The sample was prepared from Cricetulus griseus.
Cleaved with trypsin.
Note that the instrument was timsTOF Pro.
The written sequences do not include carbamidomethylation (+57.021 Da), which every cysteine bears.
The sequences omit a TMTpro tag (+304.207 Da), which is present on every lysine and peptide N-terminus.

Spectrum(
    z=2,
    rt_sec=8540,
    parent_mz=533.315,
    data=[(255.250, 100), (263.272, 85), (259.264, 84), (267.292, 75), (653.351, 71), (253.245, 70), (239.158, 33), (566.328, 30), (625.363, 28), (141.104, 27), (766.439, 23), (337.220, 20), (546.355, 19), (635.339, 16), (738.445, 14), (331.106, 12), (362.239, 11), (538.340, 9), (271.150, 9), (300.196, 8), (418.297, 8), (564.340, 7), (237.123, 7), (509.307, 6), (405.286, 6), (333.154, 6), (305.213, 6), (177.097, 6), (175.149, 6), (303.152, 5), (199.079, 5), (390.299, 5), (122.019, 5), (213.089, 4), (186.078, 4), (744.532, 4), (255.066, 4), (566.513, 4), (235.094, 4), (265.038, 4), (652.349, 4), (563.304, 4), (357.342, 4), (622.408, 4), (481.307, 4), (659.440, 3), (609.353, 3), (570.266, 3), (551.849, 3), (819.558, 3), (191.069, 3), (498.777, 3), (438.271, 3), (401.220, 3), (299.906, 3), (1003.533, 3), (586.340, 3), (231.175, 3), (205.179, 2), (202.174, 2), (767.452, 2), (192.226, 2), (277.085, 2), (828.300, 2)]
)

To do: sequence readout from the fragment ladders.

The 2+ precursor at m/z 533.315 corresponds to a neutral mass of 1064.615 Da.

b ions, from the N-terminus, starting at a proton (1.007):
b1 362.239: +361.232 = G with the terminal +304.21
b2 509.307: +147.068 = F
b3 566.328: +57.021 = G
b4 653.351: +87.023 = S
b5 766.439: +113.088 = L/I
From the final b ion to the whole peptide (MH+ minus water): 281.17 = residues left unassigned

Together the steps give GFGSL{281.17}, with each open stretch written as its mass. I and L are not distinguished.

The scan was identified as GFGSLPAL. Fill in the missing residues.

281.17 Da is PAL, whose residues add up to 281.174.
Calculated mass 1064.619 Da; observed 1064.615 Da.

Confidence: 0.95
Peak assignments:
300.196 y3
362.239 b1
509.307 b2
566.328 b3
653.351 b4
766.439 b5
635.339 b4-H2O
481.307 a2
538.340 a3
625.363 a4
738.445 a5
305.213 cleaved tag